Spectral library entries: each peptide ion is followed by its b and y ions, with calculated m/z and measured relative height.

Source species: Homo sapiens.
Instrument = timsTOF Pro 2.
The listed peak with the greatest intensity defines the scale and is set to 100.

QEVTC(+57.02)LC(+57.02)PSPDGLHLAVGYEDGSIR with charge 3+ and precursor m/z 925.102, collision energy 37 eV
#1 1021.984 100 "y19^2+"
#2 375.235 87 "y3"
#3 854.395 82 "b15^2+"
#4 1209.065 81 "y22^2+"
#5 1078.526 76 "y20^2+"
#6 715.375 69 "y13^2+"
#7 941.968 62 "y18^2+"
#8 658.833 59 "y12^2+"
#9 357.177 54 "b3"
#10 258.108 49 "b2"
#11 432.257 48 "y4"
#12 939.448 47 "b17^2+"
#13 1066.516 44 "y10"
#14 839.389 43 "y7"
#15 849.926 41 "y16^2+"
#16 995.479 40 "y9"
#17 893.442 38 "y17^2+"
#18 458.225 36 "b4"
#19 891.370 36 "b7"
#20 731.339 35 "b6"
#21 1179.600 32 "y11"
#22 1158.541 31 "y21^2+"
#23 896.411 28 "y8"
#24 1316.659 27 "y12"
#25 1287.534 26 "b11"
#26 618.255 21 "b5"
#27 676.326 19 "y6"

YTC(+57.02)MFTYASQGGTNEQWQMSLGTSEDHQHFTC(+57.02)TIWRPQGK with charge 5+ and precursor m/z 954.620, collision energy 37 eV
#1 955.958 100 "y15^2+"
#2 265.118 97 "b2"
#3 1143.029 82 "y19^2+"
#4 703.258 78 "b5"
#5 1125.438 75 "b9"
#6 1020.479 63 "y16^2+"
#7 1038.406 63 "b8"
#8 1253.497 58 "b10"
#9 1199.572 56 "y20^2+"
#10 556.189 54 "b4"
#11 1582.630 52 "b14"
#12 967.369 42 "b7"

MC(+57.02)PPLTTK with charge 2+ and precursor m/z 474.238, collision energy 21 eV
#1 700.316 100 "b6"
#2 248.160 95 "y2"
#3 462.292 90 "y4"
#4 349.208 77 "y3"
#5 599.268 64 "b5"
#6 486.184 48 "b4"

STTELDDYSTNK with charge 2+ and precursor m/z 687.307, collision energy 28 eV
#1 842.353 100 "y7"
#2 449.235 59 "y4"
#3 419.177 55 "b4"
#4 1185.527 49 "y10"
#5 955.437 46 "y8"
#6 1012.411 45 "b9"
#7 532.261 43 "b5"
#8 362.203 42 "y3"
#9 727.326 40 "y6"
#10 261.156 39 "y2"
#11 612.299 37 "y5"
#12 647.288 35 "b6"
#13 1084.479 25 "y9"
#14 925.379 4 "b8"

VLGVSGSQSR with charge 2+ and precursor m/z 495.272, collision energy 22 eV
#1 777.385 100 "y8"
#2 621.295 39 "y6"
#3 890.469 22 "y9"
#4 213.160 20 "b2"
#5 456.282 18 "b5"
#6 270.181 16 "b3"
#7 720.363 13 "y7"
#8 815.426 12 "b9"
#9 534.263 12 "y5"
#10 390.210 11 "y3"
#11 477.242 9 "y4"
#12 262.151 7 "y2"
#13 369.250 5 "b4"

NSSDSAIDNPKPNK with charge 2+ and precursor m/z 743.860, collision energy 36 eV
#1 358.208 100 "y3"
#2 1083.579 60 "y10"
#3 697.399 58 "y6"
#4 583.356 54 "y5"
#5 1285.638 53 "y12"
#6 562.210 53 "b6"
#7 675.294 47 "b7"
#8 996.547 43 "y9"
#9 1198.606 32 "y11"
#10 404.141 25 "b4"
#11 925.510 19 "y8"
#12 812.426 12 "y7"
#13 261.156 5 "y2"

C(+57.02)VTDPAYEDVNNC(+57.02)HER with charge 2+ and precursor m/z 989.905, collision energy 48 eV
#1 260.106 100 "b2"
#2 644.271 92 "b6"
#3 361.154 71 "b3"
#4 601.251 65 "y4"
#5 476.181 64 "b4"
#6 441.220 53 "y3"
#7 1406.575 48 "y11"
#8 1172.475 41 "y9"
#9 1043.432 40 "y8"
#10 1051.404 38 "b9"
#11 1503.628 38 "y12"
#12 1335.538 30 "y10"
#13 928.405 15 "y7"
#14 829.337 5 "y6"

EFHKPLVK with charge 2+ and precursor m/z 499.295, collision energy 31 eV
#1 721.472 100 "y6"
#2 359.265 67 "y3"
#3 542.272 49 "b4"
#4 414.177 45 "b3"
#5 752.409 43 "b6"
#6 456.318 40 "y4"
#7 584.413 34 "y5"

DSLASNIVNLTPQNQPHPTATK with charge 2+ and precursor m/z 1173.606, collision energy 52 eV
#1 701.346 100 "b7"
#2 517.298 99 "y5"
#3 751.410 93 "y7"
#4 800.415 92 "b8"
#5 1218.623 89 "y11"
#6 1546.797 74 "y14"
#7 1319.670 68 "y12"
#8 1128.589 47 "b11"
#9 914.458 21 "b9"
#10 319.198 8 "y3"

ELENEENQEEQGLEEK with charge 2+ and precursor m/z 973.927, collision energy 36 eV
#1 744.305 100 "b6"
#2 1372.550 61 "b11"
#3 961.447 55 "y8"
#4 1332.591 53 "y11"
#5 703.362 52 "y6"
#6 1461.634 52 "y12"
#7 575.304 47 "y5"
#8 372.177 45 "b3"
#9 615.262 27 "b5"
#10 986.406 26 "b8"